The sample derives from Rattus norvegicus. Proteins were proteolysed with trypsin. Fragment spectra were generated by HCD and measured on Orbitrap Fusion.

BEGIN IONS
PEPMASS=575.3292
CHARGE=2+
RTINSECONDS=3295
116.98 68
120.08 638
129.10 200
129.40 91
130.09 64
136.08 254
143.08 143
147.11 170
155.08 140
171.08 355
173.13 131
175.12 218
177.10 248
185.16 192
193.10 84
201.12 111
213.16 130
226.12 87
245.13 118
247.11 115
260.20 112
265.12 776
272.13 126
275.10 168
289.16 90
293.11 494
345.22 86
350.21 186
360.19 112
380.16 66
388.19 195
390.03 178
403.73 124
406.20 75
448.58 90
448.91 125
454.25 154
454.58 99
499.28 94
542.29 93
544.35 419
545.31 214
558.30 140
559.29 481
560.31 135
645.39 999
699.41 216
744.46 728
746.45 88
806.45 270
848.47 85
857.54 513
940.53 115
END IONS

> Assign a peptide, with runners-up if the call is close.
{"EYIVTGGGLLK": 0.99}

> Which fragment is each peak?
645.39 (y7); 265.12 (a2); 744.46 (y8); 857.54 (y9); 293.11 (b2); 544.35 (y6); 136.08 (imm Y); 129.10 (y1-H2O); 388.19 (b3-H2O); 185.16 (IV-CO internal); 147.11 (y1); 275.10 (b2-H2O); 173.13 (VT-CO internal); 213.16 (IV internal); 260.20 (y2); 201.12 (VT internal); 406.20 (b3); 130.09 (y1-NH3)

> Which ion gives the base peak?
The peak at m/z 645.39 is assigned to y7, which represents the last 7 residues (TGGGLLK), charge 1+.

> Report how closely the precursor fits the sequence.
Since the calculated m/z is 575.3293, the error works out to -0.2 ppm.

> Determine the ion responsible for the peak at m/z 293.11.
The identity of the m/z 293.11 peak is b2: the first 2 residues (EY), charge 1+.

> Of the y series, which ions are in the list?
y1, y2, y6, y7, y8 and y9.